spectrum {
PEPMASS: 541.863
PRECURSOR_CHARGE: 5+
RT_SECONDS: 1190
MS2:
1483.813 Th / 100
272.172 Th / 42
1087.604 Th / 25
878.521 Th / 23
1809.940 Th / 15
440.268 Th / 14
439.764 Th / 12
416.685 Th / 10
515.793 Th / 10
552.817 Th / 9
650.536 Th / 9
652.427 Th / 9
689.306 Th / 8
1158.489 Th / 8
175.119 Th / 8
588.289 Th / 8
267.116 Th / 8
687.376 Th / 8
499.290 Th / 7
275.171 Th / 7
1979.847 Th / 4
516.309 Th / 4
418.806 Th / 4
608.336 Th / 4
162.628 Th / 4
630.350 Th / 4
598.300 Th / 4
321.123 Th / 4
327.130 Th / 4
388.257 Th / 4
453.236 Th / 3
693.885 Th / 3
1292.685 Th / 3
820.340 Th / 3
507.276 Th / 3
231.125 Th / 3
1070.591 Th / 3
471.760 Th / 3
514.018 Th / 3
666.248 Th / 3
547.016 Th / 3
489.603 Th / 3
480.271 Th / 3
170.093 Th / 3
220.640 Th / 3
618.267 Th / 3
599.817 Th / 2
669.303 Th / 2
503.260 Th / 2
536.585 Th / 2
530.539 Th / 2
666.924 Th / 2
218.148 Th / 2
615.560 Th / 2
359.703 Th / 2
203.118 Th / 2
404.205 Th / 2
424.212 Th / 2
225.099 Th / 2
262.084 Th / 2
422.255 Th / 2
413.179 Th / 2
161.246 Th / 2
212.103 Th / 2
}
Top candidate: M(+15.99)FYVSHDPNDPNEKHPELVHKR
Assignment confidence: probable
Chemical formula: C119H177N35O36S
Calculated mass: 2704.2816 Da
Matched intensity: 47%
Bond coverage: 7 of 21
Observed mass: 2704.279 Da
Stretches of unproven order: M1-D7, P8-D10, N12-H15, P16-E17, L18-V19, H20-K21
Fragment ions:
1483.813 → y(12)
878.521 → y(7)
1809.940 → y(15)
440.268 → y(3)
439.764 → y(7)++
652.427 → y(5)
1158.489 → b(10)-CH4SO
175.119 → y(1)
267.116 → a(2)
499.290 → y(8)-H2O++
327.130 → int(DPN)
693.885 → y(11)++
220.640 → y(3)++
218.148 → y(5)+++
225.099 → int(SH)
212.103 → int(PN)

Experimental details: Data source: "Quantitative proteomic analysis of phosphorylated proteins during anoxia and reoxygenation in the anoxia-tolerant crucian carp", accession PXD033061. This sample is of Carassius carassius origin. The sample: material: brain; extract: phosphopeptides (TiO2 enrichment). Proteolytic enzyme: trypsin. What were the spectra measured on? Q Exactive.